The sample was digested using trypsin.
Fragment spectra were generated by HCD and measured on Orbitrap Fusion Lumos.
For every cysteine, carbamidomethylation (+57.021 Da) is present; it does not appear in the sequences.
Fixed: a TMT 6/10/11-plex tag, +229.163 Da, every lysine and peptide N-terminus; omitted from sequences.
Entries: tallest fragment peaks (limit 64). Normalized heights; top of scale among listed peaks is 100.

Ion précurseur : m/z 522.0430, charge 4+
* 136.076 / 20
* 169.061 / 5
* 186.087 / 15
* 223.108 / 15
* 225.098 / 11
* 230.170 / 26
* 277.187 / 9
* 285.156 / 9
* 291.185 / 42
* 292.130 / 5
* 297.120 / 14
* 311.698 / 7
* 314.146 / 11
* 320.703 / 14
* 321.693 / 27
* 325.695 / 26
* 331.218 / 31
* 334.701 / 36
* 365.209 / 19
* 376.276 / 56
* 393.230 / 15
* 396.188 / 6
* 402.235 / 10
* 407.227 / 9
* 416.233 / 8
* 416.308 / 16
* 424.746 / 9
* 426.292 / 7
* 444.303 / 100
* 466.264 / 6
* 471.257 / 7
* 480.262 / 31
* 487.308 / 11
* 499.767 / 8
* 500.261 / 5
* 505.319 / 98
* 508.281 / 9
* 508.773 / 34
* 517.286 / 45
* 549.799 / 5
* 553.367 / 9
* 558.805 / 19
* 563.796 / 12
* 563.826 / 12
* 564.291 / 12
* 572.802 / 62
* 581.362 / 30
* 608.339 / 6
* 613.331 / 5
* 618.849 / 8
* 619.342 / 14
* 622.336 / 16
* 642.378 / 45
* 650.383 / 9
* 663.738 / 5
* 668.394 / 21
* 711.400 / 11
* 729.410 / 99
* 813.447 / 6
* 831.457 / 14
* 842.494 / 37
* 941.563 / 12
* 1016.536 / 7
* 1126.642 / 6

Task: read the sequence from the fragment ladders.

In neutral form, the 4+ precursor at m/z 522.0430 has a mass of 2084.143 Da.

y series, reading in from the C-terminus, initial value water plus a proton (19.018):
y1 376.276: +357.258 = K(+229.16)
y2 505.319: +129.043 = E
y3 642.378: +137.059 = H
y4 729.410: +87.032 = S
y5 842.494: +113.084 = L/I
y6 941.563: +99.069 = V
y8 1126.642: +185.079 = perhaps A + N, or G + Q (order unknown)
Going from the last y ion to the whole peptide (MH+): 958.51 = residues not identified by this step

b ladder, read from the N-terminal end, beginning with a proton (1.007):
b1 331.218: +330.211 = T with the terminal +229.16
b2 444.303: +113.085 = L/I
b3 581.362: +137.059 = H
b4 668.394: +87.032 = S
b5 831.457: +163.063 = Y
b7 1016.536: +185.079 = perhaps A + N, or G + Q (order unknown)

Between the cleavages of b 831.457 and y 1126.642, by the precursor mass: 128.06 = Q
Between the cleavages of b 1016.536 and y 1126.642, by the precursor mass: 57.02 = G
Between the cleavages of b 1016.536 and y 941.563, by the precursor mass: 128.06 = Q

Spectrum assigned to TIHSYQGQVISHEK (calc. 2084.142 Da). The masses do not tell L from I, so that choice is not read from the ladders.

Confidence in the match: 0.99
Peak labels:
- 136.076: imm. Y
- 186.087: int(QG)
- 225.098: int(HS)
- 230.170: whole tag
- 285.156: int(GQV)
- 291.185: b3^2
- 292.130: int(YQ)
- 314.146: int(QGQ)
- 321.693: y3^2
- 325.695: b4-H2O^2
- 331.218: b1
- 334.701: b4^2
- 365.209: y4^2
- 376.276: y1
- 407.227: b5-H2O^2
- 416.233: b5^2
- 416.308: a2
- 426.292: b2-H2O
- 444.303: b2
- 471.257: b6-H2O^2
- 480.262: b6^2
- 487.308: y2-H2O
- 499.767: b7-H2O^2
- 500.261: b7-NH3^2
- 505.319: y2
- 508.773: b7^2
- 553.367: a3
- 563.796: b8-H2O^2
- 563.826: y8^2
- 564.291: b8-NH3^2
- 572.802: b8^2
- 581.362: b3
- 613.331: b9-H2O^2
- 618.849: y9-H2O^2
- 619.342: y9-NH3^2
- 622.336: b9^2
- 642.378: y3
- 650.383: b4-H2O
- 668.394: b4
- 711.400: y4-H2O
- 729.410: y4
- 813.447: b5-H2O
- 831.457: b5
- 842.494: y5
- 941.563: y6
- 1016.536: b7
- 1126.642: y8